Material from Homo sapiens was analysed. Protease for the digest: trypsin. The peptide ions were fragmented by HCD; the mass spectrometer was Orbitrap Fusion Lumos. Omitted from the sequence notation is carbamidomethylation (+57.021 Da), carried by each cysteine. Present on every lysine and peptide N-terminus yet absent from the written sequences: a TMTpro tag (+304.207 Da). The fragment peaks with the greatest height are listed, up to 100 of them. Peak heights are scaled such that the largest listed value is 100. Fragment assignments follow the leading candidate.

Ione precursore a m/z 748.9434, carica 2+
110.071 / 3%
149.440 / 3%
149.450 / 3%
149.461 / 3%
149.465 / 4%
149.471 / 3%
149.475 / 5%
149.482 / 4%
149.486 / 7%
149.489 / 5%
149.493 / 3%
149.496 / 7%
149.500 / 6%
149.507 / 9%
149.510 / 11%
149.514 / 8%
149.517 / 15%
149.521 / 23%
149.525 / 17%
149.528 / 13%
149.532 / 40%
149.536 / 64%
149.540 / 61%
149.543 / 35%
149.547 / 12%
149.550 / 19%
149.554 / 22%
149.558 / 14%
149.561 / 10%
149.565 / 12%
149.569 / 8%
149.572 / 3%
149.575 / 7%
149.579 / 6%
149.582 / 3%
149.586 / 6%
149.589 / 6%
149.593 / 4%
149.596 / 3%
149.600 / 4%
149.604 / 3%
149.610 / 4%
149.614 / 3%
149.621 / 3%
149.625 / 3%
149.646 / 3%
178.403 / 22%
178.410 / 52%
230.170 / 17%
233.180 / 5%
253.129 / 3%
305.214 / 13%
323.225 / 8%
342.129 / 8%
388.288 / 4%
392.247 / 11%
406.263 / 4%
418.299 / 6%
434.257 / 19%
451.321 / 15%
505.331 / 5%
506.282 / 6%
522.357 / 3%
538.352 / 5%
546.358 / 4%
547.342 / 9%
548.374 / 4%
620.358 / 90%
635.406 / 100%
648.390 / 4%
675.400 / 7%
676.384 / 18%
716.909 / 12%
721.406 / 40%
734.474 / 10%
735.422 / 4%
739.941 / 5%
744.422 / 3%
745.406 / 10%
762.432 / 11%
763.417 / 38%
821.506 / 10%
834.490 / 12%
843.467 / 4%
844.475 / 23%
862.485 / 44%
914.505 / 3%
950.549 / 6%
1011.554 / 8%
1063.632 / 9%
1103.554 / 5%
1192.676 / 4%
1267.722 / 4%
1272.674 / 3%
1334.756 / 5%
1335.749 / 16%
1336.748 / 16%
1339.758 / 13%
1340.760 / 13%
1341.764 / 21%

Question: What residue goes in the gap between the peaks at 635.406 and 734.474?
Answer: The match is valine (V): gap 99.068, residue mass 99.068.

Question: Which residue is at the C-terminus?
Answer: K, lysine.

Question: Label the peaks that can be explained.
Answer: 451.32 is y1 | 538.35 is y2 | 635.41 is y3 | 734.47 is y4 | 821.51 is y5 | 950.55 is y6 | 1063.63 is y7 | 434.26 is b1 | 547.34 is b2 | 676.38 is b3 | 763.42 is b4 | 862.49 is b5 | 745.41 is b4-H2O | 844.48 is b5-H2O | 406.26 is a1 | 648.39 is a3 | 735.42 is a4 | 834.49 is a5 | 739.94 is precursor-H2O++ | 305.21 is intact tag

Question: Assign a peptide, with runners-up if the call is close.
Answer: ELESVPSK (very strong)